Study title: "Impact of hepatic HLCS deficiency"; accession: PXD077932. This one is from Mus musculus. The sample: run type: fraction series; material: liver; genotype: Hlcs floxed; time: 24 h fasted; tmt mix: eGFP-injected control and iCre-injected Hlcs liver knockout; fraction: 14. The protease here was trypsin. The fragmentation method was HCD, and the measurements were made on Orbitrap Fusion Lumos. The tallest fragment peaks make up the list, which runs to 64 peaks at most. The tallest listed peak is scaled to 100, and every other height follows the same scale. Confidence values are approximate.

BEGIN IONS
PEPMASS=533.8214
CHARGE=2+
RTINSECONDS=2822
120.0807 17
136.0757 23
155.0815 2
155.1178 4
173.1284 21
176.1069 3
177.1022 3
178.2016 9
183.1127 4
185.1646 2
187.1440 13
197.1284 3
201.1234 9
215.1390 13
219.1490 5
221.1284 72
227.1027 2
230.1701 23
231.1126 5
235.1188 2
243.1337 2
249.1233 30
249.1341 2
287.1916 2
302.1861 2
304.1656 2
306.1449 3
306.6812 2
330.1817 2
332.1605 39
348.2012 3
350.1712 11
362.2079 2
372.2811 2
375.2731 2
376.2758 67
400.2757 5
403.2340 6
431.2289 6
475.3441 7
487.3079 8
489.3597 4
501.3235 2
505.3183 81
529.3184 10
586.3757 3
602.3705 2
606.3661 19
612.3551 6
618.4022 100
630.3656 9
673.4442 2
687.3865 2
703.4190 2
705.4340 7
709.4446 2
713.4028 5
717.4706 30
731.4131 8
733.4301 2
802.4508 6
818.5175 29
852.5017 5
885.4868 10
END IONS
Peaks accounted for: 120.0807 imm F, 173.1284 internal TV-CO, 183.1127 internal TV-H2O, 201.1234 internal TV, 215.1390 internal IE-CO, 221.1284 a2, 230.1701 tag ion, 231.1126 b2-H2O, 243.1337 internal IE, 249.1233 b2, 332.1605 b3-H2O, 350.1712 b3, 376.2758 y1, 431.2289 b4-H2O, 487.3079 y2-H2O, 505.3183 y2, 618.4022 y3, 717.4706 y4, 818.5175 y5
Top hit: TFTVIEK[TMT6plex]
Confidence: 0.98
Mods: a TMT 6/10/11-plex tag on K7
Molecular formula: C47[13C]4H84N9[15N]O14
Monoisotopic mass: 1065.6273 Da
Mass error: +0.9 ppm
Matched intensity: 72%
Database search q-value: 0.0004
Protein: Delta(3,5)-Delta(2,4)-dienoyl-CoA isomerase, mitochondrial (Ech1, O35459)
Protein positions: 151-157
Species: Mus musculus
Stretches of unproven order: T1-F2